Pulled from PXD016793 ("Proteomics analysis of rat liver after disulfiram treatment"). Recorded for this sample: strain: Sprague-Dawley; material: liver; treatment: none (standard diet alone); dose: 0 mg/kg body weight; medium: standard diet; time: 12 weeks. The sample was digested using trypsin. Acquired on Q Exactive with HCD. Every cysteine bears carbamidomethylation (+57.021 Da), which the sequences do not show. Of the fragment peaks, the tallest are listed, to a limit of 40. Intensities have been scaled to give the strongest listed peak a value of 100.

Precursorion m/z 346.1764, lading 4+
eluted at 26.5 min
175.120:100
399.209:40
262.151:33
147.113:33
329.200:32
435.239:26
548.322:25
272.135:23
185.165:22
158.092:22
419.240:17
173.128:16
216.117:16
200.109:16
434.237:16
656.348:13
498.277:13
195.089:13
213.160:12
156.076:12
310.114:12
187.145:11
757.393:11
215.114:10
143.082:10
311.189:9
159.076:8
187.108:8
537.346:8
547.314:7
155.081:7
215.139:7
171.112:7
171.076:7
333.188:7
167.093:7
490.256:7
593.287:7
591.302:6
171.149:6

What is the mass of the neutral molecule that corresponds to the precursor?
Taking the proton mass 1.00728 off the m/z and then multiplying by 4 gives 1380.676 Da.

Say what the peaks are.
175.120 y1+ +R | 262.151 y2+ +S | 399.209 y3+ +H | 200.109 y3++ | 498.277 y4+ +V | 656.348 y6+ +GT | 757.393 y7+ +T | 158.092 y1-NH3+ | 310.114 int(DGH)

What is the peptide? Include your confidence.
TTDGHLTGTVHSR - confident